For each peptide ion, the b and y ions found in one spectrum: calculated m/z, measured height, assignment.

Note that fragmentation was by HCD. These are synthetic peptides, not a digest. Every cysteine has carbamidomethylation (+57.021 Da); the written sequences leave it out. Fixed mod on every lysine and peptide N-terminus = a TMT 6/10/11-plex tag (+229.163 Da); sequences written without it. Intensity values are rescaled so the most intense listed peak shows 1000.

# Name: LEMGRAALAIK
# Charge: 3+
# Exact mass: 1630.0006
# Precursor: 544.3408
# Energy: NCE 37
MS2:
245.184,45 <y2^2>
343.254,227 <b1>
376.276,955 <y1>
408.734,523 <b5^2>
444.252,68 <b6^2>
472.297,432 <b2>
479.771,114 <b7^2>
489.360,614 <y2>
514.843,68 <y8^2>
536.313,136 <b8^2>
560.397,1000 <y3>
571.831,227 <b9^2>
580.363,477 <y9^2>
603.337,136 <b3>
628.373,136 <b10^2>
644.884,295 <y10^2>
660.359,114 <b4>
673.481,364 <y4>
744.518,227 <y5>
815.555,318 <y6>
887.497,23 <b6>
958.534,45 <b7>
1071.618,45 <b8>
1142.655,68 <b9>
1255.739,23 <b10>

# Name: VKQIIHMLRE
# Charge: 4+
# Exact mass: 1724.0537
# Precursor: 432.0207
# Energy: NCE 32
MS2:
304.162,22 <y2>
329.239,11 <b1>
343.176,228 <y5^2>
343.752,261 <b2^2>
393.266,65 <b6^3>
407.781,1000 <b3^2>
417.246,196 <y3>
436.946,11 <b7^3>
464.323,978 <b4^2>
520.865,554 <b5^2>
548.286,511 <y4>
589.395,54 <b6^2>
685.345,543 <y5>
798.429,65 <y6>

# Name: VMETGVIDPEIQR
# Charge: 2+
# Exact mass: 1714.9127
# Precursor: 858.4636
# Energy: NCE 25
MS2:
175.119,40 <y1>
329.239,80 <b1>
416.262,50 <y3>
460.279,30 <b2>
589.322,60 <b3>
642.357,1000 <y5>
690.369,30 <b4>
747.391,20 <b5>
757.384,20 <y6>
846.459,50 <b6>
870.468,20 <y7>
959.543,40 <b7>
1026.558,20 <y9>
1074.570,640 <b8>
1127.605,30 <y10>
1256.648,10 <y11>
1300.666,20 <b10>
1387.689,40 <y12>

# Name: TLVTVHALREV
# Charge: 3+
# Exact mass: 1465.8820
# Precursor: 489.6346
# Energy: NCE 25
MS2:
362.709,1000 <y6^2>
403.230,50 <y3>
412.243,140 <y7^2>
440.776,510 <b6^2>
444.302,90 <b2>
462.767,50 <y8^2>
476.295,200 <b7^2>
516.314,290 <y4>
532.837,20 <b8^2>
543.370,200 <b3>
587.351,690 <y5>
644.418,410 <b4>
724.410,410 <y6>
743.486,470 <b5>
823.478,50 <y7>
924.526,30 <y8>

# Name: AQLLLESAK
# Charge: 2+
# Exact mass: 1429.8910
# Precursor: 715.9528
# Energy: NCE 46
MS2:
301.207,690 <b1>
376.276,310 <y1>
429.266,1000 <b2>
447.313,120 <y2>
534.345,170 <y3>
542.350,580 <b3>
655.434,330 <b4>
663.387,100 <y4>
768.518,90 <b5>
776.472,70 <y5>
889.556,30 <y6>
897.561,70 <b6>
984.593,20 <b7>

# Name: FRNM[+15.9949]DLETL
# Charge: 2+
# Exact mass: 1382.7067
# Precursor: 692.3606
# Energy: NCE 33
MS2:
132.102,125 <y1>
233.150,625 <y2>
455.226,1000 <b5^2>
511.768,125 <b6^2>
576.289,1000 <b7^2>
626.813,500 <b8^2>